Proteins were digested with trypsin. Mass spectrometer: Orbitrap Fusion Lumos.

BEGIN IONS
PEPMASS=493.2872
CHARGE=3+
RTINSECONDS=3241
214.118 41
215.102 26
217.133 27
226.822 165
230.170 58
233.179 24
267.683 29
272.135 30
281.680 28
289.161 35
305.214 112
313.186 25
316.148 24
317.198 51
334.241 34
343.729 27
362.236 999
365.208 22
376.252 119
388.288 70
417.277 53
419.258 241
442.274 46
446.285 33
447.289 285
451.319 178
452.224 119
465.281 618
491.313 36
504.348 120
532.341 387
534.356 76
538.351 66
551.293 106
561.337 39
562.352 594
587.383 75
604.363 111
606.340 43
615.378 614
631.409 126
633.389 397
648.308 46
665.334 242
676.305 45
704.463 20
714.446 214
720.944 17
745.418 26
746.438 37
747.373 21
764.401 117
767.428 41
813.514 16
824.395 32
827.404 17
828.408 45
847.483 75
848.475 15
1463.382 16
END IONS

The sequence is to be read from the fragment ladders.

The precursor ion at m/z 493.2872 carries charge 3+, so its neutral mass is 1476.840 Da.

Beginning at water plus a proton (19.018), read the y ions from the C-terminus:
y2 289.161: +270.143 = a gap consistent with N + R
y3 452.224: +163.063 = Y
y4 551.293: +99.069 = V
y5 665.334: +114.041 = N
y6 764.401: +99.067 = V
From the end of the y ladder to the whole peptide (MH+): 713.45 = a gap, not read here

In the b series, reading runs from the N-terminus and begins at a proton (1.007):
b1 376.252: +375.245 = A with the terminal +304.21
b2 447.289: +71.037 = A
b4 615.378: +168.089 = a gap consistent with A + P
b5 714.446: +99.068 = V
b6 813.514: +99.068 = V

Partial sequence: [+304.2071]-AA[168.089]VVNVY[270.143].

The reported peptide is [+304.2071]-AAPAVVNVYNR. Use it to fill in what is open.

168.089: PA, 168.090 by calculation
270.143: NR, 270.144 by calculation
The peptide's calculated mass is 1476.837 Da.

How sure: very strong
Assignments: y2-NH3 272.135, y2 289.161, cleaved tag 305.214, internal VVN 313.186, b1 376.252, b2 447.289, y3 452.224, y4 551.293, a4 587.383, b4 615.378, y5-NH3 648.308, y5 665.334, b5 714.446, y6-NH3 747.373, y6 764.401, b6 813.514